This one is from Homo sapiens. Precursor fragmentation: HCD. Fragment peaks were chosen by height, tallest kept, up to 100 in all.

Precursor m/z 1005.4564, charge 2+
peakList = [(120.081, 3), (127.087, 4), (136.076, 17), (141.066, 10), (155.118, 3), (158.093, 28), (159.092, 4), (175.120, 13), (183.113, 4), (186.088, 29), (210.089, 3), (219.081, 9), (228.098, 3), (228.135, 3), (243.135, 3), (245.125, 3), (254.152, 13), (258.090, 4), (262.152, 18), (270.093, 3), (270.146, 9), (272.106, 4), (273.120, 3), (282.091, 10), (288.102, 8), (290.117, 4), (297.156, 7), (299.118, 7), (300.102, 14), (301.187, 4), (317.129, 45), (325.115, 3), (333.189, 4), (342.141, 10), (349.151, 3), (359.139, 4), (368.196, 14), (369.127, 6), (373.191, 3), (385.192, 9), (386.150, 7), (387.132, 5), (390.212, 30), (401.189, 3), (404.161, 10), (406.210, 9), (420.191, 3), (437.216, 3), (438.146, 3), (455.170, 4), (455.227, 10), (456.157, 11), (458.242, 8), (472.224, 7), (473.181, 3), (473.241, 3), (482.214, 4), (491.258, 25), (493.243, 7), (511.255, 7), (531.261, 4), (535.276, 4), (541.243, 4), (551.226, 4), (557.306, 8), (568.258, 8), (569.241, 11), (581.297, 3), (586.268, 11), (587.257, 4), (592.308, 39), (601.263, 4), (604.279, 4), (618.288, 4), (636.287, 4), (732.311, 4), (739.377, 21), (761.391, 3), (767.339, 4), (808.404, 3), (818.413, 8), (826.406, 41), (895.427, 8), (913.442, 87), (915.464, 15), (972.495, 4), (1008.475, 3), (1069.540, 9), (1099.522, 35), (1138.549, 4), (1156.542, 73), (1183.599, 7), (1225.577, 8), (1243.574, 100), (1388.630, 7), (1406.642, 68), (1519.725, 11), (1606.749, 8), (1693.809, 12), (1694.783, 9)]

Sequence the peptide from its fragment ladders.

The precursor appears at m/z 1005.4564 with charge 2+; its neutral mass is 2008.898 Da.

y series, read from the C-terminus, beginning at water plus a proton (19.018):
y1 175.120: +156.102 = R
y2 262.152: +87.032 = S
y3 333.189: +71.037 = A
y4 390.212: +57.023 = G
y5 491.258: +101.046 = T
y6 592.308: +101.050 = T
y7 739.377: +147.069 = F
y8 826.406: +87.029 = S
y9 913.442: +87.036 = S
y10 1099.522: +186.080 = W
y11 1156.542: +57.020 = G
y12 1243.574: +87.032 = S
y13 1406.642: +163.068 = Y
y14 1519.725: +113.083 = L/I
y15 1606.749: +87.024 = S
Subtract the last y ion from the whole peptide (MH+): 403.16 = a gap, not read here

b series, read from the N-terminus, starting from a proton (1.007):
b2 186.088: +185.081 = a gap that may be A + N, or G + Q (this step gives no order)
b3 317.129: +131.041 = M
b4 404.161: +87.032 = S
b6 604.279: +200.118 = a gap that may be L/I + S, or T + V (this step gives no order)
b7 767.339: +163.060 = Y

Sequence with mass gaps: [gap 185.081]MSSLYSGWSSFTTGASR. L = Leu or Ile.

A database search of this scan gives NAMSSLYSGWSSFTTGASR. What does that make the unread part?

185.081: NA, 185.080 by calculation
Whole peptide: calculated 2008.895 Da, measured 2008.898.

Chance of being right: 99%
Fragment matches:
120.081  imm F
136.076  imm Y
158.093  a2
159.092  imm W
175.120  y1
186.088  b2
219.081  int MS
245.125  y2-NH3
262.152  y2
272.106  int AMS-H2O
290.117  int AMS
299.118  b3-H2O
300.102  b3-NH3
317.129  b3
333.189  y3
386.150  b4-H2O
387.132  b4-NH3
390.212  y4
404.161  b4
473.181  b5-H2O
491.258  y5
586.268  b6-H2O
587.257  b6-NH3
592.308  y6
604.279  b6
739.377  y7
767.339  b7
808.404  y8-H2O
826.406  y8
895.427  y9-H2O
913.442  y9
1099.522  y10
1156.542  y11
1243.574  y12
1388.630  y13-H2O
1406.642  y13
1519.725  y14
1606.749  y15